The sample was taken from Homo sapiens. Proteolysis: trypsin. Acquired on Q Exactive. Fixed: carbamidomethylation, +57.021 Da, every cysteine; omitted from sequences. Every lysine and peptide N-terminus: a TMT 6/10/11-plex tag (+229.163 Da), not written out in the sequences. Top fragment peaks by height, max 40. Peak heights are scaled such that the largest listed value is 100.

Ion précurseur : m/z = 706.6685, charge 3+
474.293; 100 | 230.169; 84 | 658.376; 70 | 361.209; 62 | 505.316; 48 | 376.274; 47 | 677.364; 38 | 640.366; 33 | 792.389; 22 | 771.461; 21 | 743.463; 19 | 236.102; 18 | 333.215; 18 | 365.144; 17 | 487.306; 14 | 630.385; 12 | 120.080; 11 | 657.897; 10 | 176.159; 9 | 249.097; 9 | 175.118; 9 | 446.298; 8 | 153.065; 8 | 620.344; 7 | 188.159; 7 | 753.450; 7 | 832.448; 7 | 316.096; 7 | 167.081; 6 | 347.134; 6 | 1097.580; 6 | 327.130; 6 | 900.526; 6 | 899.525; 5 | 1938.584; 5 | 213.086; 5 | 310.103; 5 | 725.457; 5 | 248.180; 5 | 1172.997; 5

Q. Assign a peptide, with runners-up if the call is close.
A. MLPSLQES(ph)MDGDEK
Probability: 0.99

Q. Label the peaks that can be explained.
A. cleaved tag = 230.169; a1 = 333.215; b1 = 361.209; y1 = 376.274; a2 = 446.298; b2 = 474.293; y2-H2O = 487.306; y2 = 505.316; y3 = 620.344; a4 = 630.385; b4-H2O = 640.366; b4 = 658.376; y4 = 677.364; a5 = 743.463; b5-H2O = 753.450; b5 = 771.461; y5 = 792.389; b6 = 899.525; b6 iso1 = 900.526; b8-H3PO4 = 1097.580

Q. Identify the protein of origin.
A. Protein Njmu-R1 (C17orf75, Q9HAS0), residues 1 to 14.

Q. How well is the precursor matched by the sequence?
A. +0.4 ppm, based on a calculated m/z of 706.6682.

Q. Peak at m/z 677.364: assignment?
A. The ion at m/z 677.364 is y4, corresponding to the last 4 residues (GDEK), charge 1+.